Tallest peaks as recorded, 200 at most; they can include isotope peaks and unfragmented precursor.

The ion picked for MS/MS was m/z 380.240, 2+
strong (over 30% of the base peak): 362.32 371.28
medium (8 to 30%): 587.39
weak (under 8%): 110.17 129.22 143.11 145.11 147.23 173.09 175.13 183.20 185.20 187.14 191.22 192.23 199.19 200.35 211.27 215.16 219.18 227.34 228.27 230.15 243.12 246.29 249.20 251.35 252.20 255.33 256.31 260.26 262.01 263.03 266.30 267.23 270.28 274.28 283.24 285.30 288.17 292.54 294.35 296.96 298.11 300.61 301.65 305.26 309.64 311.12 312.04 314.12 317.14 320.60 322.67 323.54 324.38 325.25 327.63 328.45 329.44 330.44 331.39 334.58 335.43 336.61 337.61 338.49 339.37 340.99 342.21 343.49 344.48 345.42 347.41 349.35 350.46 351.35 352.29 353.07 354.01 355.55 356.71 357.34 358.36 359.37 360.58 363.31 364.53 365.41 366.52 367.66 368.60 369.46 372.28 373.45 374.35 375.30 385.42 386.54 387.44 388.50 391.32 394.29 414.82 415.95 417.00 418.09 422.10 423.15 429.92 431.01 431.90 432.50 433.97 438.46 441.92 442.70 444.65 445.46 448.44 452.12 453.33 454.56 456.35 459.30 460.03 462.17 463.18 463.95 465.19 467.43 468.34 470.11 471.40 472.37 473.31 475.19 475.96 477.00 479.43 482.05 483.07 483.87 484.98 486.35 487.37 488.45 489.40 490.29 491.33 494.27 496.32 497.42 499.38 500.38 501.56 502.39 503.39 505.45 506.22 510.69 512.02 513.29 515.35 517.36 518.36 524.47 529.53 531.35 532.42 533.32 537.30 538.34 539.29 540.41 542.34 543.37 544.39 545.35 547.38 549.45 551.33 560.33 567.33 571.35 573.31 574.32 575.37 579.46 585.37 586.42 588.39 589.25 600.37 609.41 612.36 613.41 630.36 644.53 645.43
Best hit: ATTLVVR (0.99)
Modified residues: none
Elemental formula: C33H62N10O10
Matched intensity: 26%
Observed mass: 758.465 Da
Marked peaks:
373.45: y3
587.39: y5
294.35: y5++
173.09: b2
285.30: y5-H2O++
371.28: prec-H2O++
588.39: y5 13C

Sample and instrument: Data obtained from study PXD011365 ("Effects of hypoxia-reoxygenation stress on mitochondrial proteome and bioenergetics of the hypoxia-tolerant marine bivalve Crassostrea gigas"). The sample comes from Magallana gigas. Experimental condition: material: gill mitochondria; extract: phosphoprotein-enriched mitochondrial proteins. Proteolysis was carried out with trypsin. Low-resolution MS/MS; allow 0.5 m/z on fragment masses.